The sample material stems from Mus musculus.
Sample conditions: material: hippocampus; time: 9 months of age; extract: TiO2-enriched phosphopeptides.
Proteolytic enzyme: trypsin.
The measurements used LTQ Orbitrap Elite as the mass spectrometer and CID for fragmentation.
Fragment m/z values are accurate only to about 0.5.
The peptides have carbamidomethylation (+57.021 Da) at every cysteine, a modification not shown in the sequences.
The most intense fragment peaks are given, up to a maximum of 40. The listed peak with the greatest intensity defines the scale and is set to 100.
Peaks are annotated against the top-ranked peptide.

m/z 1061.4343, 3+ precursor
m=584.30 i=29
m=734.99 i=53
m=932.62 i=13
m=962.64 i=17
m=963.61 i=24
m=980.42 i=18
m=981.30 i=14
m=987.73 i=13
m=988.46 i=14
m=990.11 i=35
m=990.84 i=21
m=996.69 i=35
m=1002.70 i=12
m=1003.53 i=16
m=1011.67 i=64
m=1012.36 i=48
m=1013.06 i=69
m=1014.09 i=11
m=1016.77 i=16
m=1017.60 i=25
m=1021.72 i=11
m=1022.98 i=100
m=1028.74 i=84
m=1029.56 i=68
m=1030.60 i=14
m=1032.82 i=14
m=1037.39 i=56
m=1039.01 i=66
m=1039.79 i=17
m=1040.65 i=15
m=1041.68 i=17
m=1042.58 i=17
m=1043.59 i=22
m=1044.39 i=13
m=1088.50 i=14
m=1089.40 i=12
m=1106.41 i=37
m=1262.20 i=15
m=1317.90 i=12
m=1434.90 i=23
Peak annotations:
- 1028.74: p-98(3+)
- 1039.01: y18(2+)
- 734.99: y13(2+)
- 1106.41: b11
- 990.11: y18-98(2+) or y17(2+)
- 584.30: y5
- 1434.90: y25(2+)
- 980.42: y9
- 1262.20: y22(2+)
- 981.30: y9 M+1
- 1088.50: b11-18
- 987.73: b19-98(2+)
Best hit: GGSLGCQTETDPDTQS[Phospho]PPYMGATS[Phospho]PPKDK, probability 0.70; GGSLGCQTETDPDT[Phospho]QSPPYMGATS[Phospho]PPKDK, probability 0.10; GGSLGCQTETDPDTQS[Phospho]PPYMGAT[Phospho]SPPKDK, probability 0.05; other, probability 0.15
Neutral mass: 3181.281 Da